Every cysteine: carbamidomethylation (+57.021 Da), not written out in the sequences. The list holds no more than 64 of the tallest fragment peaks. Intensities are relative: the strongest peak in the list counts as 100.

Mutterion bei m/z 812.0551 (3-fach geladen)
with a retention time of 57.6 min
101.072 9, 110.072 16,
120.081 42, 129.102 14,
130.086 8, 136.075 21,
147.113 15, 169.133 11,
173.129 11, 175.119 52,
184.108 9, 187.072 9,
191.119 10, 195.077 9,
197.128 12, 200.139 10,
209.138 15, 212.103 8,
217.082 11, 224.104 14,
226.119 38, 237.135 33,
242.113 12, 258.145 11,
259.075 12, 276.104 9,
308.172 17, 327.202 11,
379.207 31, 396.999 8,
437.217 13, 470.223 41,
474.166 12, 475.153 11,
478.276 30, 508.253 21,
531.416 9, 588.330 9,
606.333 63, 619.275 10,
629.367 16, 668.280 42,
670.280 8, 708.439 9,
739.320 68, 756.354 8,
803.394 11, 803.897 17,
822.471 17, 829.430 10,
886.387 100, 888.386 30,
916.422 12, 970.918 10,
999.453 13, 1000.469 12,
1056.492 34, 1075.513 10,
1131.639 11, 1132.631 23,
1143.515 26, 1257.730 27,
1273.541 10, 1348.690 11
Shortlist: {"VHAAVQPGSLDSESGIFACAFDR": "99%"}
Modified residues: only the fixed ones | Calculated mass: 2433.1383 Da | Explained intensity: 62% | Bonds covered: 14 of 22 | Organism: Mus musculus | Precursor neutral mass: 2433.143 Da | Order taken from the database: V1-H2, P7-E13, F21-D22
Interpreted peaks:
101.072 9 Imm-Q, 110.072 16 Imm-H,
120.081 42 Imm-F, 129.102 14 ?,
130.086 8 ?, 136.075 21 ?,
147.113 15 ?, 169.133 11 ?,
173.129 11 ?, 175.119 52 y1,
184.108 9 ?, 187.072 9 ?,
191.119 10 ?, 195.077 9 ?,
197.128 12 ?, 200.139 10 ?,
209.138 15 a2, 212.103 8 ?,
217.082 11 internal SE, 224.104 14 internal PGS-H2O,
226.119 38 internal QP, 237.135 33 b2,
242.113 12 internal PGS, 258.145 11 internal GSL,
259.075 12 ?, 276.104 9 ?,
308.172 17 b3, 327.202 11 ?,
379.207 31 b4, 396.999 8 ?,
437.217 13 y3, 470.223 41 internal PGSLD,
474.166 12 ?, 475.153 11 ?,
478.276 30 b5, 508.253 21 y4,
531.416 9 ?, 588.330 9 b6-H2O,
606.333 63 b6, 619.275 10 ?,
629.367 16 ?, 668.280 42 y5,
670.280 8 ?, 708.439 9 ?,
739.320 68 y6, 756.354 8 ?,
803.394 11 ?, 803.897 17 ?,
822.471 17 ?, 829.430 10 b9-H2O,
886.387 100 y7, 888.386 30 ?,
916.422 12 ?, 970.918 10 ?,
999.453 13 y8, 1000.469 12 ?,
1056.492 34 y9, 1075.513 10 ?,
1131.639 11 ?, 1132.631 23 ?,
1143.515 26 y10, 1257.730 27 ?,
1273.541 10 ?, 1348.690 11 ?

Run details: The sample was taken from Mus musculus. The sample: strain: E14 mouse embryonic stem cells; material: cell lysate; genotype: stable expression of human PADI4; extract: cyclic peptide pull-down. The protein sample was treated with trypsin for digestion. Instrument used: Q Exactive. Fragmentation used: HCD.